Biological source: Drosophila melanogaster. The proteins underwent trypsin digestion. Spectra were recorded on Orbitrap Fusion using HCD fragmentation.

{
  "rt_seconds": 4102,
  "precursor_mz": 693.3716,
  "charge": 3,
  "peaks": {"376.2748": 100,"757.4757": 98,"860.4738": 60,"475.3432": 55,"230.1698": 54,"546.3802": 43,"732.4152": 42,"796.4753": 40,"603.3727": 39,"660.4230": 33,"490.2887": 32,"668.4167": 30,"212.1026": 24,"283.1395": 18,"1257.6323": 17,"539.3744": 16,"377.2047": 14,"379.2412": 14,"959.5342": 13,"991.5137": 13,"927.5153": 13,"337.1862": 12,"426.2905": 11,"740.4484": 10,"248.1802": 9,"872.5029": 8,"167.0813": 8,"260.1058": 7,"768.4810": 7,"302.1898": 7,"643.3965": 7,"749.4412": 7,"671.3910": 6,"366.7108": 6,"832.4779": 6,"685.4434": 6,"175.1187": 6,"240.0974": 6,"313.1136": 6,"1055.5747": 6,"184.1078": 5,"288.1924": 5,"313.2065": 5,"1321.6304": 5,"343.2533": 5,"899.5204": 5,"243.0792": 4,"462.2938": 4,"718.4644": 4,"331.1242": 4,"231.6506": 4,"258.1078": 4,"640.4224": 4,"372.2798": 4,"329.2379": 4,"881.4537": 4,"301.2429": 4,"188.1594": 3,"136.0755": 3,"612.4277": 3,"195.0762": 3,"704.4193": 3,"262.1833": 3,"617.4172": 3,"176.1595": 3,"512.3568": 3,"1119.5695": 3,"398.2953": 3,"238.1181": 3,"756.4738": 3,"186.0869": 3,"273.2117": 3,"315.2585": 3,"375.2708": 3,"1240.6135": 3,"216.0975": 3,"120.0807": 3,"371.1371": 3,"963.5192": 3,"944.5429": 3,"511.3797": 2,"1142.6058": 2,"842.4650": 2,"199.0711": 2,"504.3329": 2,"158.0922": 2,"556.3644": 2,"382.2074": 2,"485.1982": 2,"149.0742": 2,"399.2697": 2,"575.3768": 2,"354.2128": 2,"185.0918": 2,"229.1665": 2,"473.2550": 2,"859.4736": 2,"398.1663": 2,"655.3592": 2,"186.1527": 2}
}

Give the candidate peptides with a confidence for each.
[+229.1629]-M[+15.9949]ILEQMQSDPNAVK[+229.1629] (confidence 99%)

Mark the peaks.
y1 (376.2748) | y5 (757.4757) | b5 (860.4738) | y2 (475.3432) | whole tag (230.1698) | y3 (546.3802) | b4 (732.4152) | b5-CH4SO (796.4753) | b3 (603.3727) | y4 (660.4230) | b2 (490.2887) | b4-CH4SO (668.4167) | PN internal (212.1026) | PNA internal (283.1395) | b9-CH4SO (1257.6323) | b3-CH4SO (539.3744) | b1 (377.2047) | y5^2 (379.2412) | y7 (959.5342) | b6 (991.5137) | b6-CH4SO (927.5153) | b2-CH4SO (426.2905) | y5-NH3 (740.4484) | y6 (872.5029) | QM internal (260.1058) | y4-NH3 (643.3965) | a5 (832.4779) | EQ-H2O internal (240.0974) | QSD-H2O internal (313.1136) | b7-CH4SO (1055.5747) | PN-CO internal (184.1078) | b9 (1321.6304) | a2 (462.2938) | QSD internal (331.1242) | EQ internal (258.1078) | a4 (704.4193) | b7 (1119.5695) | NA internal (186.0869) | QS internal (216.0975) | a6 (963.5192) | b8-CH4SO (1142.6058) | b5-H2O (842.4650) | NA-CO internal (158.0922) | PNAV internal (382.2074) | a3 (575.3768) | DPNA internal (398.1663)

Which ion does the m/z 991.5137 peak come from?
The peak at m/z 991.5137 is b6: the first 6 residues (MILEQM), charge 1+.

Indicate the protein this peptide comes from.
Stress-induced-phosphoprotein 1 (Stip1, Q9VPN5), residues 453 to 466.

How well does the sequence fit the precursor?
The calculated m/z equals 693.3724; accordingly, the error equals -1.1 ppm.

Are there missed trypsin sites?
No, none.